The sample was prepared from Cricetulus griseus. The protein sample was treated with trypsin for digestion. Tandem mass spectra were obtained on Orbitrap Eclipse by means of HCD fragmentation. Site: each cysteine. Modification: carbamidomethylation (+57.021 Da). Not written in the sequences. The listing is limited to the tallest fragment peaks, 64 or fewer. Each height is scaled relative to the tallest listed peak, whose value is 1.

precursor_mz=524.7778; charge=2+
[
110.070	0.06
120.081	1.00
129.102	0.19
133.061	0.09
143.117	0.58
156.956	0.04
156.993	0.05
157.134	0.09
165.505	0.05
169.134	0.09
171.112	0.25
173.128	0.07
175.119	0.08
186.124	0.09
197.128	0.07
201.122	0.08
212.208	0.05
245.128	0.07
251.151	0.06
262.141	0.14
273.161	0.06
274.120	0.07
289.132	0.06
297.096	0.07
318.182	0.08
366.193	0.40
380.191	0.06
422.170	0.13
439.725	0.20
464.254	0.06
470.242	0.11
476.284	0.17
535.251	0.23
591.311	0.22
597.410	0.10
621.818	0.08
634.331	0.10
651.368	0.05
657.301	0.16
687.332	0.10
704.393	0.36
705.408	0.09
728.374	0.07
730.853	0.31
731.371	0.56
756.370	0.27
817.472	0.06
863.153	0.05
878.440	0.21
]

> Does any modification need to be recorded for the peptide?
The answer is no.

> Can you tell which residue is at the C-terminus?
Aspartate, symbol D.

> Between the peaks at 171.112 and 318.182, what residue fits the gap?
The peaks are 147.070 apart, matching phenylalanine (F) with residue mass 147.068.

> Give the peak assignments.
m/z 262.141: y2+
m/z 422.170: y3+
m/z 535.251: y4+
m/z 634.331: y5+
m/z 731.371: y6+
m/z 366.193: y6++
m/z 878.440: y7+
m/z 439.725: y7++
m/z 171.112: b2+
m/z 318.182: b3+
m/z 143.117: a2+
m/z 169.134: int(PV-CO)
m/z 197.128: int(PV)
m/z 245.128: int(FP)
m/z 274.120: int(LC)
m/z 289.132: int(CK)
m/z 470.242: int(PVLC)
m/z 120.081: imm. F

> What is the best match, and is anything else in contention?
GIFPVLCKD (confident)

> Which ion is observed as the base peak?
mz=120.081; ion=imm. F; description=the immonium ion of phenylalanine

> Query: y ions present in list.
y2, y3, y4, y5, y6 and y7.